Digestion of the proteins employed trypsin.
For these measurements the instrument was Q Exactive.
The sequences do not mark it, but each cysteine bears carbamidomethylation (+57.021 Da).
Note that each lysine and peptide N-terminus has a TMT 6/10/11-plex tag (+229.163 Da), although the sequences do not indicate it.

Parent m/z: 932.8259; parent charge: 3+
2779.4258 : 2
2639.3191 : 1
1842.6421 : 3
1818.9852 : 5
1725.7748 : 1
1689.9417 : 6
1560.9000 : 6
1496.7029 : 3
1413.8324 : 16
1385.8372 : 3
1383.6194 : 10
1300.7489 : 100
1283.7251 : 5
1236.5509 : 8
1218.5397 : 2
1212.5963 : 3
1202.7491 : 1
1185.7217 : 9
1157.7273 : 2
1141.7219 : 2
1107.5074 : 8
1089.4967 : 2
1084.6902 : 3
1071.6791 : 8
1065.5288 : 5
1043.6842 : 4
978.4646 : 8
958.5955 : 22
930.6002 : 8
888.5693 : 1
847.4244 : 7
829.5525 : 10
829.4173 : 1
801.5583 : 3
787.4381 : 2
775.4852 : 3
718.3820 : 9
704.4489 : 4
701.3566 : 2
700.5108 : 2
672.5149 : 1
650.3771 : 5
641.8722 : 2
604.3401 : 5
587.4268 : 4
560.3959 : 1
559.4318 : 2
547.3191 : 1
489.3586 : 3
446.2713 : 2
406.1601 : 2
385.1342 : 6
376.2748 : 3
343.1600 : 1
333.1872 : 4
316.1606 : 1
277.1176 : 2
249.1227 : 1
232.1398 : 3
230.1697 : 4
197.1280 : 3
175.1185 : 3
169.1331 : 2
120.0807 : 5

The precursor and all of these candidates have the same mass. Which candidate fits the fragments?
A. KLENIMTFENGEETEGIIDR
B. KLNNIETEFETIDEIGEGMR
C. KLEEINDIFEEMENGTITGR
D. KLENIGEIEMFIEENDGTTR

(C)
Match counts for b and y ions: 4 for A, 3 for B, 25 for C and 4 for D.

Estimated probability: 90%
Peaks accounted for: 1300.7489 b7, 958.5955 b4, 1413.8324 b8, 1383.6194 y12, 829.5525 b3, 718.3820 y7, 1185.7217 b6, 978.4646 y9, 1071.6791 b5, 930.6002 a4, 1236.5509 y11, 1107.5074 y10, 847.4244 y8, 1560.9000 b9, 1689.9417 b10, 604.3401 y6, 120.0807 imm(F), 1283.7251 b7-NH3, 1818.9852 b11, 587.4268 b1, 230.1697 intact tag, 1043.6842 a5, 333.1872 y3, 1385.8372 a8, 1496.7029 y13, 232.1398 y2, 175.1185 y1, 801.5583 a3, 700.5108 b2, 277.1176 internal-FE, 446.2713 y4, 641.8722 b7-H2O²⁺, 1218.5397 y11-H2O, 1089.4967 y10-H2O, 406.1601 internal-FEE, 559.4318 a1, 1157.7273 a6, 701.3566 y7-NH3, 249.1227 internal-FE-CO, 316.1606 y3-NH3, 547.3191 y5, 343.1600 internal-IND, 672.5149 a2, 1725.7748 y15, 829.4173 y8-H2O